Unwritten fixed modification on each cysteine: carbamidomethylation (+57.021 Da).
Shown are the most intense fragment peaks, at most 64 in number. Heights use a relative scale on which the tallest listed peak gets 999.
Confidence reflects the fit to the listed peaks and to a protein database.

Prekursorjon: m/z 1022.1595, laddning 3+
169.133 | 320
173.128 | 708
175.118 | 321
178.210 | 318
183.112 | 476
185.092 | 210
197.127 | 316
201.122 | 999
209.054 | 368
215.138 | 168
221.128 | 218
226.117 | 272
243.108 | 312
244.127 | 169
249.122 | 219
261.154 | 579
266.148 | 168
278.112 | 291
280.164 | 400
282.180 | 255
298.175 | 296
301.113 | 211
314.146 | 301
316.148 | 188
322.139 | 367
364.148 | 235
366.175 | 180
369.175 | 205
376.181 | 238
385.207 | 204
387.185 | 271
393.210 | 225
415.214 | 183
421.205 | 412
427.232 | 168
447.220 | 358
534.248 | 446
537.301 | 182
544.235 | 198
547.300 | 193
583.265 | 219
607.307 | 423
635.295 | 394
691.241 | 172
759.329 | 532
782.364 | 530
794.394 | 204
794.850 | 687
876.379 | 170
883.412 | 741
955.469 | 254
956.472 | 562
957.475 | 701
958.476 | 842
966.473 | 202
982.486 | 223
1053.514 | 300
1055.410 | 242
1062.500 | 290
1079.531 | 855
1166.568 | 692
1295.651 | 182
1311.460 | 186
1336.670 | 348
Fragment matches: 261.154 = y_2; 376.181 = y_3; 447.220 = y_4; 534.248 = y_5; 635.295 = y_6; 782.364 = y_7; 883.412 = y_8; 982.486 = y_9; 1079.531 = y_10; 1166.568 = y_11; 1336.670 = y_13; 201.122 = b_2; 415.214 = b_4; 244.127 = y_2-NH3; 1062.500 = y_10-NH3; 955.469 = y_18-NH3++; 183.112 = b_2-H2O; 282.180 = b_3-H2O; 583.265 = b_6-NH3; 173.128 = a_2; 169.133 = internal PV-CO; 185.092 = internal SP; 197.127 = internal PV; 221.128 = internal TF-CO; 249.122 = internal TF; 278.112 = internal NY; 280.164 = internal LSP-H2O; 298.175 = internal LSP; 301.113 = internal DAN; 316.148 = internal TVD; 385.207 = internal SPVT; 387.185 = internal TVDA
Top candidate: VTVDANYNFNDKLYAGLSPVTFTSADNK
Probability correct: 90%
Other candidates: none found
Modifications: none; Formula: C137H206N34O46; Error: -8.4 ppm; Explained intensity: 55%; Bonds covered: 13 of 27; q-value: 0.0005; Protein: SusC-like TonB-dependent receptor (Fjoh_0736, A5FLZ8); Organism: Flavobacterium johnsoniae

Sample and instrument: The biological material was derived from Flavobacterium johnsoniae UW101. Sample details: strain: UW101; material: soluble fraction; extract: SDS-PAGE gel bands, trypsin digest. Proteins were digested with trypsin. Data were collected on Orbitrap Fusion Lumos.